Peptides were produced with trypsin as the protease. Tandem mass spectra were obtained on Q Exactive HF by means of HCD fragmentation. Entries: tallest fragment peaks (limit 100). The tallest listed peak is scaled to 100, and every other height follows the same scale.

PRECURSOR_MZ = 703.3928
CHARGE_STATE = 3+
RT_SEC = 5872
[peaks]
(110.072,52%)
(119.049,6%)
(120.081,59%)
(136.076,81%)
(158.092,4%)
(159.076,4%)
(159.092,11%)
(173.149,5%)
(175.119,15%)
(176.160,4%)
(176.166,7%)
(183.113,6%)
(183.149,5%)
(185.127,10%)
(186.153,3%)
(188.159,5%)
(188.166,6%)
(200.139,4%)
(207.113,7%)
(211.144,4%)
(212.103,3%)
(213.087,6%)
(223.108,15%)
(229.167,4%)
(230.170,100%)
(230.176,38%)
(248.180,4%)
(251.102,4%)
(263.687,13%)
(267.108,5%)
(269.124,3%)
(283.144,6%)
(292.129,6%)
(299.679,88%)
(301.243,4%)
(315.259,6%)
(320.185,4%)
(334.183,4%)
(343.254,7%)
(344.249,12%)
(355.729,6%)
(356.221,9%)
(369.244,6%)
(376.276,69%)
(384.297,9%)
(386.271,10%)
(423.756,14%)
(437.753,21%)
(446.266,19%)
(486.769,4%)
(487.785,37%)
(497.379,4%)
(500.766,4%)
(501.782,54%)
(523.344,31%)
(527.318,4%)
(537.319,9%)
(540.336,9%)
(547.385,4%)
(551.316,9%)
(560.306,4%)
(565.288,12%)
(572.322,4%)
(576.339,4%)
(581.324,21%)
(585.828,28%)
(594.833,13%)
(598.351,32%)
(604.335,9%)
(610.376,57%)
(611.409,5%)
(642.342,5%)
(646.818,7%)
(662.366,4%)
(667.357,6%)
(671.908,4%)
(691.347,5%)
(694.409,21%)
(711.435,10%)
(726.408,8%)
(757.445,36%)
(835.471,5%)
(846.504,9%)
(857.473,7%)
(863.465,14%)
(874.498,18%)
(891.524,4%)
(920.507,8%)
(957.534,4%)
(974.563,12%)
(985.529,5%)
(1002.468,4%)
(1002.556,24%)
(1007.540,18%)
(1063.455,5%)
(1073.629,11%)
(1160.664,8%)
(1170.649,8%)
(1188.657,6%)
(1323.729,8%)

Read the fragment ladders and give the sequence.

Neutral mass 2107.157 Da (precursor m/z 703.3928, 3+).

y series (read from the C-terminus; start 19.018, water plus a proton):
y1 376.276: +357.258 = K(+229.16)
y2 523.344: +147.068 = F
y3 610.376: +87.032 = S
y4 757.445: +147.069 = F
y5 920.507: +163.062 = Y
y6 1007.540: +87.033 = S
MH+ - last y ion: 1100.62 = a gap, left open

From a start of one proton (1.007), the b ions read from the N-terminal end:
b1 386.271: +385.264 = R with the terminal +229.16
b3 598.351: +212.080 = a gap that may be D + P (this step gives no order)
b4 711.435: +113.084 = L/I
b5 874.498: +163.063 = Y
b6 1002.556: +128.058 = Q
b8 1188.657: +186.101 = a gap that may be S + V (this step gives no order)

Given the precursor mass, the b ion at 1002.556 and the y ion at 1007.540 break bonds that are 99.08 apart: V

What the steps support is [TMT6plex]-R[212.080 Da]LYQVSYFSFK[TMT6plex]; they leave the rest open. Mass does not tell L from I, so L stands for either.

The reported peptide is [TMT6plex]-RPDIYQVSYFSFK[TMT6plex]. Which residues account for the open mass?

212.080 Da is PD, whose residues add up to 212.080.
Peptide mass: 2107.151 Da (calculated).

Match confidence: secure
Interpreted peaks: 376.276 [y1], 523.344 [y2], 610.376 [y3], 757.445 [y4], 920.507 [y5], 1007.540 [y6], 386.271 [b1], 598.351 [b3], 299.679 [b3 2+], 711.435 [b4], 356.221 [b4 2+], 874.498 [b5], 437.753 [b5 2+], 1002.556 [b6], 501.782 [b6 2+], 551.316 [b7 2+], 1188.657 [b8], 594.833 [b8 2+], 581.324 [b3-NH3], 694.409 [b4-NH3], 857.473 [b5-NH3], 985.529 [b6-NH3], 1170.649 [b8-H2O], 585.828 [b8-H2O 2+], 667.357 [b9-H2O 2+], 846.504 [a5], 974.563 [a6], 1160.664 [a8], 213.087 [internal PD], 223.108 [internal SY-CO], 251.102 [internal SY], 292.129 [internal YQ], 120.081 [immonium F], 136.076 [immonium Y], 230.170 [cleaved tag]